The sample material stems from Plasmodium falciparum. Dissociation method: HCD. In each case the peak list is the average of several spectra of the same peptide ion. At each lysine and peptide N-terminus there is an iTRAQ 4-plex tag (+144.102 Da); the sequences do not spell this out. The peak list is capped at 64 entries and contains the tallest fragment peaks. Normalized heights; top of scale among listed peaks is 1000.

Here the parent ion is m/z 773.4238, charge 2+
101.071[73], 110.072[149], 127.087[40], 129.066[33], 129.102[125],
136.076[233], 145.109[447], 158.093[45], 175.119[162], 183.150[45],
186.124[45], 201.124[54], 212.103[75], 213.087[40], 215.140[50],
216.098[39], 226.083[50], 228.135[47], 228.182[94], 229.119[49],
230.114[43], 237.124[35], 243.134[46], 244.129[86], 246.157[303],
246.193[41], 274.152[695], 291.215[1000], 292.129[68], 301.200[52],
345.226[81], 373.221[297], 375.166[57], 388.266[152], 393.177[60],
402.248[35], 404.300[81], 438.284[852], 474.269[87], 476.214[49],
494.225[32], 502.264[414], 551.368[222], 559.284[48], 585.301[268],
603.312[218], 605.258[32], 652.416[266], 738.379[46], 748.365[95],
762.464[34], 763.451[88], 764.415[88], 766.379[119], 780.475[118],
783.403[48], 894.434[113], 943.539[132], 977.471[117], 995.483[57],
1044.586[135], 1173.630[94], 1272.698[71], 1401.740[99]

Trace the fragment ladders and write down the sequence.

With a charge of 2+, the precursor at m/z 773.4238 amounts to 1544.833 Da as a neutral molecule.

For the y series, read from the C-terminus and start from water plus a proton (19.018):
y1 291.215: +272.197 = K(+144.10)
y2 438.284: +147.069 = F
y3 551.368: +113.084 = L/I
y4 652.416: +101.048 = T
y5 780.475: +128.059 = Q
y6 943.539: +163.064 = Y
y7 1044.586: +101.047 = T
y8 1173.630: +129.044 = E
y9 1272.698: +99.068 = V
From the final y ion to the whole peptide (MH+): 273.14 = E with the terminal +144.10

b series | from N-terminus | start H+ (1.007):
b1 274.152: +273.145 = E with the terminal +144.10
b2 373.221: +99.069 = V
b3 502.264: +129.043 = E
b4 603.312: +101.048 = T
b5 766.379: +163.067 = Y
b6 894.434: +128.055 = Q
b7 995.483: +101.049 = T
Interval from the last b ion to the full peptide (MH+ less H2O): 532.35 = residues left unassigned

The match is the peptide EVETYQTIFK. Its calculated mass is 1544.833 Da. Note that the steps do not separate L from I.

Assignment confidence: 99%
Peak assignments: 101.071 -> immonium Q, 136.076 -> immonium Y, 145.109 -> tag ion, 201.124 -> int(VE-CO), 212.103 -> int(QT-H2O), 215.140 -> int(TI), 229.119 -> int(VE), 230.114 -> int(QT), 246.157 -> a1, 274.152 -> b1, 291.215 -> y1, 292.129 -> int(YQ), 345.226 -> a2, 373.221 -> b2, 375.166 -> int(TYQ-H2O), 393.177 -> int(TYQ), 438.284 -> y2, 474.269 -> a3, 494.225 -> int(TYQT), 502.264 -> b3, 551.368 -> y3, 585.301 -> b4-H2O, 603.312 -> b4, 652.416 -> y4, 738.379 -> a5, 748.365 -> b5-H2O, 762.464 -> y5-H2O, 763.451 -> y5-NH3, 764.415 -> p-H2O++, 766.379 -> b5, 780.475 -> y5, 894.434 -> b6, 943.539 -> y6, 977.471 -> b7-H2O, 995.483 -> b7, 1044.586 -> y7, 1173.630 -> y8, 1272.698 -> y9